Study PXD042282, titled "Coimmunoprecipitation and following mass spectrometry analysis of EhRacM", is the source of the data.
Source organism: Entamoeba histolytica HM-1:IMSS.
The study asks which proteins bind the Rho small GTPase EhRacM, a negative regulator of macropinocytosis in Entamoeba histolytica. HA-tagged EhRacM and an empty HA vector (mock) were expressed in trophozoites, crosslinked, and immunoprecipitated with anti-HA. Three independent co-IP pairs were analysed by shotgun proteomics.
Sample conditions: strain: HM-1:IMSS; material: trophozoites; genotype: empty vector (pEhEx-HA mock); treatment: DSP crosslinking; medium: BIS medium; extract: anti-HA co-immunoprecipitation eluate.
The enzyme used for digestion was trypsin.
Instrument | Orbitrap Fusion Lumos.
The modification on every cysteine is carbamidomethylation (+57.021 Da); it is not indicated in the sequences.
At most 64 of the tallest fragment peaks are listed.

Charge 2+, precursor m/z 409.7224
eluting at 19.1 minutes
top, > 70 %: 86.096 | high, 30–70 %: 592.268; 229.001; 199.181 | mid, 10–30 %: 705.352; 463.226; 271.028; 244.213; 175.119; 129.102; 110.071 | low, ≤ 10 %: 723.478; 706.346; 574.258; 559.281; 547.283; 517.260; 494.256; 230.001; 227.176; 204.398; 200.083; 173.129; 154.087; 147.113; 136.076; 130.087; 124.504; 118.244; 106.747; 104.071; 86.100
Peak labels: y1 +R = 175.119 | y4 +NSS = 463.226 | y5 +E = 592.268 | y6 +I = 705.352 | b2 +LI = 227.176 | y5-H2O = 574.258 | a2 = 199.181 | imm L/I = 86.096
Potential peptides:
1) LIENSSR - confident, 98%
Molecular formula: C33H59N11O13; Theoretical neutral mass: 817.4294 Da; Error: +1.1 ppm; Matched intensity: 55%; Bond coverage: 4 of 6; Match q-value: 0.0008; Protein match: Uncharacterized protein (EHI_068510, C4LU42); Position in protein: 254-260; Neutral mass: 817.430 Da; Residues the ladder does not order: N4-S6